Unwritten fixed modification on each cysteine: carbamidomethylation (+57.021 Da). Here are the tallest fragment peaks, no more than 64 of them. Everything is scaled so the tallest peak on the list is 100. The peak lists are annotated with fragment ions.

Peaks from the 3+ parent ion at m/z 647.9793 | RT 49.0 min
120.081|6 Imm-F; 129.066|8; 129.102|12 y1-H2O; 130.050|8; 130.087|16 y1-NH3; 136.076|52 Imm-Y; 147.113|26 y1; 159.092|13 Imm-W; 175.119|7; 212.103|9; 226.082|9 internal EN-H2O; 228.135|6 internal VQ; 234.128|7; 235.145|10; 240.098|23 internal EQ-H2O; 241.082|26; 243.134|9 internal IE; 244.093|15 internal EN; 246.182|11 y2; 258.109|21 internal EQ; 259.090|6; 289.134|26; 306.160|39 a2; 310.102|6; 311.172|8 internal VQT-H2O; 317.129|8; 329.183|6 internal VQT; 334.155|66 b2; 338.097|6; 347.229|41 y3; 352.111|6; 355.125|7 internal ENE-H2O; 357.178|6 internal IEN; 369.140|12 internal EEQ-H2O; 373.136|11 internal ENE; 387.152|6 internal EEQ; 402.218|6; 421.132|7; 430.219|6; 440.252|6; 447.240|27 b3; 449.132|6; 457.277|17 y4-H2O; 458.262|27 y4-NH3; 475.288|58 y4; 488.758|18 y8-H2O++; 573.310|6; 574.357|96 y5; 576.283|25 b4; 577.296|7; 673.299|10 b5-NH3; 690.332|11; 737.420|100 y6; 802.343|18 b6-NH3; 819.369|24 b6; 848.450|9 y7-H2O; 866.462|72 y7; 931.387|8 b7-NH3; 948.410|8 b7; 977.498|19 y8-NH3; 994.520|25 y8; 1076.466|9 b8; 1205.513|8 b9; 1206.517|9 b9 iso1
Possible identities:
#1 WFIENEEQEYVQTVK [0.99]
Precursor mass error: +0.2 ppm
Bond coverage: 12 of 14
Precursor neutral mass: 1940.916 Da

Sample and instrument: Source organism: Homo sapiens. The fragmentation method was HCD.